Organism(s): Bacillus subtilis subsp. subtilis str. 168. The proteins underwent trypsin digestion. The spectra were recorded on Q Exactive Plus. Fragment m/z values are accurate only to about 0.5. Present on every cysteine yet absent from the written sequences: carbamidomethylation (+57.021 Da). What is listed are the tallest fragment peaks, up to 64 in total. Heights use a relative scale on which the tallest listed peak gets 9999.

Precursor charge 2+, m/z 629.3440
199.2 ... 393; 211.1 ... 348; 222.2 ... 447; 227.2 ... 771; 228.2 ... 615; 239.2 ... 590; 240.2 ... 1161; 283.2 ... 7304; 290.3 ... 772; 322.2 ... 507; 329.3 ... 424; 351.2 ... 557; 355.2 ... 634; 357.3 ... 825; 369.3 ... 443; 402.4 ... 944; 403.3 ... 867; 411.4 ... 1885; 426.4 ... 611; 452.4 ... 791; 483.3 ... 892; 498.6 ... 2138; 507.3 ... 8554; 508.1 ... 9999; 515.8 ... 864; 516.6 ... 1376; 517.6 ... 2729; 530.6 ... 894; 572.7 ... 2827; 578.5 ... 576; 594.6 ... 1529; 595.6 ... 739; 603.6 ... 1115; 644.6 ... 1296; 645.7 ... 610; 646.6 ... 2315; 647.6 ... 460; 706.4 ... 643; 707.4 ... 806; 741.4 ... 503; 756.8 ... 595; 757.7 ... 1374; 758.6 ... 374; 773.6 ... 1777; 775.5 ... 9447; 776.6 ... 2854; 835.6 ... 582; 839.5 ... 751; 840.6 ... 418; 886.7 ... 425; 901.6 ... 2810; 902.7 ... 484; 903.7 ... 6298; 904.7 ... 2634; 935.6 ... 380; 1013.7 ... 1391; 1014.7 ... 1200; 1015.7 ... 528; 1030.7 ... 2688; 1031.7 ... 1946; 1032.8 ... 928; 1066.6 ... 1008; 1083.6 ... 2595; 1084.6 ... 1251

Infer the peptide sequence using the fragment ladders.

The precursor m/z of 629.3440 at charge 2+ translates to a neutral mass of 1256.673 Da.

y ions read from the C-terminal end; the starting point is water plus a proton (19.018):
y2 290.3: +271.3 = possibly D + R
y4 517.6: +227.3 = possibly A + R, or K/Q + V, or L/I + N
y5 646.6: +129.0 = E
y6 775.5: +128.9 = E
y7 903.7: +128.2 = K/Q
From the last y ion to the intact peptide (MH+): 354.0 = residues left unassigned

The b ions, taken from the N-terminus, build up from a proton (1.007):
b2 227.2: +226.2 = possibly E + P, or L/I + L/I
b3 355.2: +128.0 = K/Q
b4 483.3: +128.1 = K/Q
b6 741.4: +258.1 = perhaps E + E
b ion 1083.6: +342.2 = possibly R + W
Between the last b ion and the whole peptide (MH+ - H2O): 156.1 = R

b 1083.6 plus y 290.3 differs from the neutral mass plus two protons by 115.2 = D

From these steps alone: <gap 226.2>(K/Q)(K/Q)EE<gap 227.3>DR.

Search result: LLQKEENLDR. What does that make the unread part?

226.2 Da is LL, whose residues add up to 226.168.
227.3 Da is NL, whose residues add up to 227.127.
Its calculated mass is 1256.672 Da, and the precursor gives 1256.673.

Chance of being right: 0.99
What each peak is: 290.3 (y2); 517.6 (y4); 646.6 (y5); 775.5 (y6); 903.7 (y7); 452.4 (y7++); 516.6 (y8++); 227.2 (b2); 355.2 (b3); 483.3 (b4); 741.4 (b6); 1083.6 (b9); 886.7 (y7-NH3); 1013.7 (y8-H2O); 507.3 (y8-H2O++); 594.6 (b5-H2O); 1066.6 (b9-NH3); 647.6 (y5 isotope); 776.6 (y6 isotope); 904.7 (y7 isotope); 1084.6 (b9 isotope)